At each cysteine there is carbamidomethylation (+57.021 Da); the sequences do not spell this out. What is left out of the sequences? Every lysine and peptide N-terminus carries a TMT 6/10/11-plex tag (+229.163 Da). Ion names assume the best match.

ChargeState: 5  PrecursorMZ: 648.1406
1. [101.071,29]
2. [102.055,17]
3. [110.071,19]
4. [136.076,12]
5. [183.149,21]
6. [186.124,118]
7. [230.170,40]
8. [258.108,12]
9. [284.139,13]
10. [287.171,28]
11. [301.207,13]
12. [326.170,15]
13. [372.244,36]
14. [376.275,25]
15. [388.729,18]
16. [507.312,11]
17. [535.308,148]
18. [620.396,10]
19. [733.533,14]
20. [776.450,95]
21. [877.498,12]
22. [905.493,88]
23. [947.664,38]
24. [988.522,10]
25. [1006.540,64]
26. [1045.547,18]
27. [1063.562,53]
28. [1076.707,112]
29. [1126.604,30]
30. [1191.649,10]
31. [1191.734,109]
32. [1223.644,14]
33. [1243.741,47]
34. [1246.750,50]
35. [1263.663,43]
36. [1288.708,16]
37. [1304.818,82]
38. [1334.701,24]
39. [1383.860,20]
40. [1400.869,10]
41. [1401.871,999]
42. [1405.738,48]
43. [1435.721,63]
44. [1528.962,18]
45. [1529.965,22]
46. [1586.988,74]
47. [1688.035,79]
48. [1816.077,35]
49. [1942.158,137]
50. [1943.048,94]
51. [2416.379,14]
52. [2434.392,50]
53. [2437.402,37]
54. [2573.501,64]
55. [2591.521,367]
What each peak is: y8 1223.644; y10 1435.721; b1 301.207; b9 1126.604; b10 1263.663; b11 1334.701; b12 1405.738; immonium E 102.055; immonium H 110.071; cleaved tag 230.170
Peptide matches: {"ATGRPPSTEHAAPWIPDKATDICMR": "strong"}
Calculated monoisotopic mass: 3235.6636 Da; Backbone bonds with an ion: 7 of 24; Observed mass: 3235.667 Da; Residues the ladder does not order: T2-E9, P13-I15, P16-D17, K18-R25

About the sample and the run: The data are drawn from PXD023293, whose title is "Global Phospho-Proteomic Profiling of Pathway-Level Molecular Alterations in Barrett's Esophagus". This sample is of Homo sapiens origin. Recorded for this sample: material: esophageal biopsy; multiplexed: Barrett's esophagus, paired adjacent normal and non-Barrett's control biopsies. Peptides were generated by digestion with trypsin. The data come from Q Exactive HF-X. Fragments with a clear isotope pattern were recalculated as singly charged ions.